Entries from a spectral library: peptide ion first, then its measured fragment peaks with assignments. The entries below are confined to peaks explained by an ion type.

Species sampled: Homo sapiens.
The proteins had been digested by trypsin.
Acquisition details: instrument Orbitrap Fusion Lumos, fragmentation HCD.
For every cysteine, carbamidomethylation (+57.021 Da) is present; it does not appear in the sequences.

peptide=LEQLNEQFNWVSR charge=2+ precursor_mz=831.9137
175.119 12 y1
214.155 9 QL-CO internal
215.139 22 a2
225.123 4 b2-H2O
240.098 9 EQ-H2O internal
242.150 7 QL internal
243.134 27 b2
244.092 6 NE internal
258.108 9 EQ internal
262.151 34 y2
339.166 6 LNE-H2O internal
353.182 6 b3-H2O
356.193 3 QLN internal
357.177 4 LNE internal
361.219 24 y3
371.192 53 b3
456.282 3 a4
484.276 6 b4
485.236 4 EQLN internal
547.299 19 y4
581.293 7 b5-NH3
598.322 3 b5
661.342 32 y5
701.847 21 y11-H2O 2+
710.335 5 b6-NH3
727.364 5 b6
808.410 50 y6
919.444 8 y7-NH3
936.468 56 y7
1047.500 8 y8-H2O
1048.490 6 y8-NH3
1065.511 43 y8
1161.546 5 y9-H2O
1162.530 13 y9-NH3
1179.554 100 y9
1275.613 7 y10-NH3
1292.637 49 y10
1403.672 9 y11-NH3
1420.695 15 y11
ID confidence: 99%

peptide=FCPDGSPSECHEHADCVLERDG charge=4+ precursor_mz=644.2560
120.081 82 F immonium
270.109 17 PDG internal
280.112 27 a2
308.106 74 b2
329.146 11 GSPS internal
357.141 34 PDGS internal
476.210 14 y4
589.295 30 y5
637.598 20 y16 3+
756.309 100 y20 3+
799.328 13 y13 2+
848.395 20 y7
907.365 14 y15 2+
955.893 90 y16 2+
963.423 16 y8
1027.921 39 y18 2+
1034.459 15 y9
1085.433 40 y19 2+
1171.518 11 y10
ID confidence: 99%

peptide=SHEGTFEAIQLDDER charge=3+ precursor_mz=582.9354
120.081 11 F immonium
175.119 11 y1
214.155 3 IQ-CO internal
225.098 7 b2
242.150 9 IQ internal
267.611 4 y4 2+
304.161 82 y2
324.153 3 y5 2+
354.141 5 b3
379.177 16 y6-H2O 2+
394.664 6 b7 2+
419.189 37 y3
421.176 6 b8-H2O 2+
430.182 11 b8 2+
494.199 5 b5-H2O
512.210 8 b5
516.205 3 y4-H2O
517.187 4 y4-NH3
534.216 66 y4
641.268 7 b6-H2O
647.300 64 y5
659.279 13 b6
757.348 8 y6-H2O
758.333 26 y6-NH3
770.310 5 b7-H2O
775.359 43 y6
788.321 39 b7
831.362 7 a8
841.348 14 b8-H2O
859.359 100 b8
888.446 7 y7
954.433 3 b9-H2O
959.480 3 y8
972.443 18 b9
1100.501 9 b10
ID confidence: 99%

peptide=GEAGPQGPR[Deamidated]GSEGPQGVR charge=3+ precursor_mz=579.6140
127.087 25 GP-CO internal
155.082 26 GP internal
159.077 40 a2
175.119 23 y1
187.071 68 b2
226.119 44 PQ internal
258.109 16 b3
278.664 26 y5 2+
283.140 28 GPQ internal
307.175 18 y6 2+
312.166 11 GPR[Deamidated] internal
315.130 12 b4
331.209 35 y3
354.178 16 AGPQ internal
394.172 11 b5-H2O
445.715 30 b10-H2O 2+
459.268 15 y4
522.230 10 b6-H2O
540.242 21 b6
556.321 61 y5
562.276 13 y11-NH3 2+
570.793 13 y11 2+
590.791 20 y12-NH3 2+
599.304 12 y12 2+
613.343 100 y6
703.349 14 y14-NH3 2+
711.860 13 y14 2+
740.371 13 y15 2+
742.386 34 y7
829.419 19 y8
886.440 89 y9
ID confidence: 90%

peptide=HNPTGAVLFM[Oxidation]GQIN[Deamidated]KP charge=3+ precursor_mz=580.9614
110.071 15 H immonium
116.071 34 y1
120.081 42 F immonium
252.109 26 b2
333.122 14 M[Oxidation]GQ internal
341.181 15 y3-H2O
357.213 25 IN[Deamidated]K internal
359.192 17 y3
395.714 10 b8 2+
446.207 7 M[Oxidation]GQI internal
469.248 8 b9 2+
472.276 8 y4
480.191 10 FM[Oxidation]GQ internal
507.229 9 b5
578.268 52 b6
649.342 12 a7
657.355 17 y6
677.336 100 b7
790.421 55 b8
804.391 20 y7
887.464 10 y8-CH4SO
937.490 17 b9
951.462 23 y8
ID confidence: 98%